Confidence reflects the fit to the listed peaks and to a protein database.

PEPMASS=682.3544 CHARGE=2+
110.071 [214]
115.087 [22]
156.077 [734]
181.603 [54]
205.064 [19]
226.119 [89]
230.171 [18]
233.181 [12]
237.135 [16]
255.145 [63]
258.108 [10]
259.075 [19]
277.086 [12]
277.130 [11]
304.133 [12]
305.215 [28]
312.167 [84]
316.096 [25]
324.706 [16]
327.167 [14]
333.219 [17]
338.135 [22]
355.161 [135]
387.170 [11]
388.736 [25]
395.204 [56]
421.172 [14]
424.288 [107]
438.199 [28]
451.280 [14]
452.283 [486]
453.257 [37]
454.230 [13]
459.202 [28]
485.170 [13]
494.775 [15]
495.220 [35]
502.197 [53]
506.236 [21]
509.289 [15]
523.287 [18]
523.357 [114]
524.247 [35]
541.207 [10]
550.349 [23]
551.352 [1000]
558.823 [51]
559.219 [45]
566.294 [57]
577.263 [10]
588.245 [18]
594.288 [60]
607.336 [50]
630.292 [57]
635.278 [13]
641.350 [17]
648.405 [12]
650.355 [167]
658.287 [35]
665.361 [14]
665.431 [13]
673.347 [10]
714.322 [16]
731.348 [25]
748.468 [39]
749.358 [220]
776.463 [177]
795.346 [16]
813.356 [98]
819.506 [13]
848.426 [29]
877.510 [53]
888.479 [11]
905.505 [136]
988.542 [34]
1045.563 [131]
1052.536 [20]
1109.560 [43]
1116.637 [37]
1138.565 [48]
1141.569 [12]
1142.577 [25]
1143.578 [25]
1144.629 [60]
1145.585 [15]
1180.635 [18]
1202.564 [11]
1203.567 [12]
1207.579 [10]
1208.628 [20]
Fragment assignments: 156.077 y1; 255.145 y2; 312.167 y3; 459.202 y4; 588.245 y5; 813.356 y7; 452.283 b1; 551.352 b2; 648.405 b3; 776.463 b4; 905.505 b5; 1052.536 b6; 1109.560 b7; 1208.628 b8; 237.135 y2-H2O; 395.204 y4-CH4SO; 524.247 y5-CH4SO; 749.358 y7-CH4SO; 795.346 y7-H2O; 848.426 y8-CH4SO; 888.479 b5-NH3; 988.542 b6-CH4SO; 1045.563 b7-CH4SO; 1144.629 b8-CH4SO; 424.288 a1; 523.357 a2; 748.468 a4; 877.510 a5; 1180.635 a8; 650.355 precursor-CH4SO++; 673.347 precursor-H2O++; 205.064 internal M[Oxidation]G; 226.119 internal PQ; 258.108 internal QE; 259.075 internal EM[Oxidation]-H2O; 277.086 internal EM[Oxidation]; 304.133 internal M[Oxidation]GV; 355.161 internal PQE; 454.230 internal VPQE; 502.197 internal PQEM[Oxidation]; 559.219 internal PQEM[Oxidation]G; 658.287 internal PQEM[Oxidation]GV; 110.071 imm. H; 305.215 tag ion
Top hit: [TMTpro]-FVPQEM[Oxidation]GVH
Confidence in the match: secure
Mods: a TMTpro tag on the N-terminus and oxidation on M6
Molecular formula: C55[13C]7H95N13[15N]2O17S
Calculated mass: 1362.6927 Da
Error: +1.2 ppm
Protein's organism: Mus musculus
Neutral mass: 1362.694 Da
Cleavage: one end was not made by the enzyme

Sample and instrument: The sample was prepared from Mus musculus. The enzyme used for digestion was trypsin. The fragmentation method was HCD, and the measurements were made on Orbitrap Eclipse.